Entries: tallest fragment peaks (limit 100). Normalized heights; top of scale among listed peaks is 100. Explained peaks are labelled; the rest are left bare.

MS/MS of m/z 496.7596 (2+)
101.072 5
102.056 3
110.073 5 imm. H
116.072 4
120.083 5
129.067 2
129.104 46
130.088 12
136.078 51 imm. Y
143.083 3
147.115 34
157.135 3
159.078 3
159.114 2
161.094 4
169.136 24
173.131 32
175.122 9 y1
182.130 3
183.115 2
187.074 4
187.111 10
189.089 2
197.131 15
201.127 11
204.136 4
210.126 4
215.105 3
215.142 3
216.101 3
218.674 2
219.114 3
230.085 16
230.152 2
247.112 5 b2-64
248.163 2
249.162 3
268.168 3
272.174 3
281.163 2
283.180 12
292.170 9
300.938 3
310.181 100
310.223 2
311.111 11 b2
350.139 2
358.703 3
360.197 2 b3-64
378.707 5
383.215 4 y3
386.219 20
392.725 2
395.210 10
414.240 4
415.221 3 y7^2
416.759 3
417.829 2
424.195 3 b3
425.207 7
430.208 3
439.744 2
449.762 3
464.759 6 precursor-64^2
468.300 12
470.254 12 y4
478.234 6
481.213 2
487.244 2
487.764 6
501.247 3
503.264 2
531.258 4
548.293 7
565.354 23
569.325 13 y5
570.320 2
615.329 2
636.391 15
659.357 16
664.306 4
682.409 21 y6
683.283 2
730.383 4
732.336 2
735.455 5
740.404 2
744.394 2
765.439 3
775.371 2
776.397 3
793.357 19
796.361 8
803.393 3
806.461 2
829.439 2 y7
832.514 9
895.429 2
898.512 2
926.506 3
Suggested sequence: YM(ox)IVSAHR
Match confidence: 99%
Elemental formula: C43H69N13O12S
Calculated monoisotopic mass: 991.4909 Da
Mass error: +13.8 ppm
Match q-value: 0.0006
Organism: Carnobacterium maltaromaticum
Neutral mass: 991.505 Da
Residues the ladder does not order: A6-H7
Probably co-isolated: RSGETKPVAPPVPR [z=3] - 272.174 y2 | 430.208 b4 | 468.300 y4 | 531.258 b5 | 565.354 y5 | 636.391 y6 | 659.357 b6 | 832.514 y8

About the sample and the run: Recorded for this sample: material: bacterial cells; medium: meat simulation medium; time: exponential growth phase. The enzyme used for digestion was trypsin. Peptides were fragmented with HCD and the spectra were recorded on Q Exactive HF-X.